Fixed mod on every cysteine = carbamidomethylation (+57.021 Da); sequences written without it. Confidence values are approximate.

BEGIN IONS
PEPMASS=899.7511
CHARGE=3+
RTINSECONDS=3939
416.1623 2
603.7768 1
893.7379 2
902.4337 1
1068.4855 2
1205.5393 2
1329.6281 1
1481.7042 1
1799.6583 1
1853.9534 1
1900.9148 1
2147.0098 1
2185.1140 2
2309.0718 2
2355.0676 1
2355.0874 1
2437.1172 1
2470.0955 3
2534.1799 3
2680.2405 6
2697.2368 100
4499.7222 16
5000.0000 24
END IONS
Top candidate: NIDHNDFNFVLYHDSPASTTFDK
Estimated confidence: fairly high, 90%
Elemental formula: C121H169N31O40 | Precursor error: +6.4 ppm | Backbone bonds with an ion: 6 of 22 | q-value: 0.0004 | Neutral mass: 2696.231 Da
Interpreted peaks:
  893.7379 parent-H2O+++
  1068.4855 y10
  1205.5393 y11
  1329.6281 b11
  1481.7042 y13
  2355.0676 y20
  2470.0955 y21
  2697.2368 parent

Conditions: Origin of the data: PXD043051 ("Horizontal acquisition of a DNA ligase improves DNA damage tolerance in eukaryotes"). Material from Adineta vaga was analysed. Sample conditions: material: whole animal soluble protein extract. Proteins were cut into peptides with trypsin. The instrument in this experiment was timsTOF Pro.